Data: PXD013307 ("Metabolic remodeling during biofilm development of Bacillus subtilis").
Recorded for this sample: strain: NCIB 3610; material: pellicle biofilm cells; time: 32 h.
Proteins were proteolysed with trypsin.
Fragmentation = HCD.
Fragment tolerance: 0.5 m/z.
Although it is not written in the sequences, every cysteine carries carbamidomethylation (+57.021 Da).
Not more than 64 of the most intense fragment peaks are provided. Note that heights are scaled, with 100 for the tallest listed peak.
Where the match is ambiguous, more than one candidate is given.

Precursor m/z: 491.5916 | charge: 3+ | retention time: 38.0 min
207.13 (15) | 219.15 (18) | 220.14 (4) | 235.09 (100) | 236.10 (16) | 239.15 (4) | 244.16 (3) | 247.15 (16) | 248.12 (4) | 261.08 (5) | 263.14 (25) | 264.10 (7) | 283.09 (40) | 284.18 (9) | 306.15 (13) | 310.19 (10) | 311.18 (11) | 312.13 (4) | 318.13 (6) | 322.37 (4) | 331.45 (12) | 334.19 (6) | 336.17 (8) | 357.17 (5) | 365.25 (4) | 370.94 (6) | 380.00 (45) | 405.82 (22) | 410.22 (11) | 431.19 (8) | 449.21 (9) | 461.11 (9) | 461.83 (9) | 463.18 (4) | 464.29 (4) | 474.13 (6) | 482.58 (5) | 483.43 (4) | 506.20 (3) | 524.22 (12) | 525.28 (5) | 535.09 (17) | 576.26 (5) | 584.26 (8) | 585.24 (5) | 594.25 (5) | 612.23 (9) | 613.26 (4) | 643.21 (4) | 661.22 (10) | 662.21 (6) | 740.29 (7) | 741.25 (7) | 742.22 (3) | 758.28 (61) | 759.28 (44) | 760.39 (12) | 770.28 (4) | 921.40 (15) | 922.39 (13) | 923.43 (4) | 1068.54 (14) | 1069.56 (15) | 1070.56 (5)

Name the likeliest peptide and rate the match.
AAYVFYPHTIYK
Match confidence: 0.99

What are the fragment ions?
y6 at 758.28, y6++ at 380.00, y7 at 921.40, y8 at 1068.54, b3 at 306.15, y4 at 524.22, y5++ at 331.45, y5 at 661.22, y2 at 310.19, y7++ at 461.11, y9++ at 584.26, y6-H2O at 740.29, y4 13C at 525.28, y5-H2O at 643.21, y4-H2O at 506.20

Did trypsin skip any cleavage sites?
No site was missed.